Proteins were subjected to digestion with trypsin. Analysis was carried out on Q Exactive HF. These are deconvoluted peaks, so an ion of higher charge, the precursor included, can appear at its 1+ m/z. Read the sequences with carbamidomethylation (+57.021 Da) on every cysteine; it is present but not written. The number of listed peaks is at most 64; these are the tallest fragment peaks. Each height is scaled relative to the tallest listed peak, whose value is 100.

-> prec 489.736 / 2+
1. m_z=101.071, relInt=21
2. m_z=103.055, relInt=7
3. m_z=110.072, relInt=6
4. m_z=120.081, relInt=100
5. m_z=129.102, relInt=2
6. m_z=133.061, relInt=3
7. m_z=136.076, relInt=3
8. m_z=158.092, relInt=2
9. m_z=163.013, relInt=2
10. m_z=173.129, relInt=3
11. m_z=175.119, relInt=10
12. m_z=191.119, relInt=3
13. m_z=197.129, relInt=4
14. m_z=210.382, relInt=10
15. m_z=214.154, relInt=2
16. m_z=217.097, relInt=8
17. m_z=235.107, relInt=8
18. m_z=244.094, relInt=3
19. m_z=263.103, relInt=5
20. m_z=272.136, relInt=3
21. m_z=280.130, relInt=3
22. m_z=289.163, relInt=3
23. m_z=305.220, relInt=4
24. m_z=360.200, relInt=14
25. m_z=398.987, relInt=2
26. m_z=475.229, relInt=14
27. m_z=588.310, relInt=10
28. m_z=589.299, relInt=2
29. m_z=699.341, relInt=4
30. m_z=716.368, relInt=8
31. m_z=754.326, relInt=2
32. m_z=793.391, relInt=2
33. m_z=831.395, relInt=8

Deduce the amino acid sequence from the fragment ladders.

Neutral mass 977.457 Da (precursor m/z 489.736, 2+).

y series from the C-terminal end, starting value H2O + H+ (19.018):
y1 175.119: +156.101 = R
y2 289.163: +114.044 = N
y3 360.200: +71.037 = A
y4 475.229: +115.029 = D
y5 588.310: +113.081 = L/I
y6 716.368: +128.058 = Q
y7 831.395: +115.027 = D
From the last y ion up to MH+: 147.07 = F

This spectrum was matched to FDQLDANR, which has a computed mass of 977.457 Da. These steps cannot tell L from I.

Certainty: 0.99
Ion assignments: immonium F 120.081, immonium Q 101.071, y4+ 475.229, y3+ 360.200, y1+ 175.119, y5+ 588.310, y6+ 716.368, a2+ 235.107, y7+ 831.395, b2+ 263.103, y6-NH3+ 699.341, y2+ 289.163, internal-DQ 244.094, y2-NH3+ 272.136, y1-NH3+ 158.092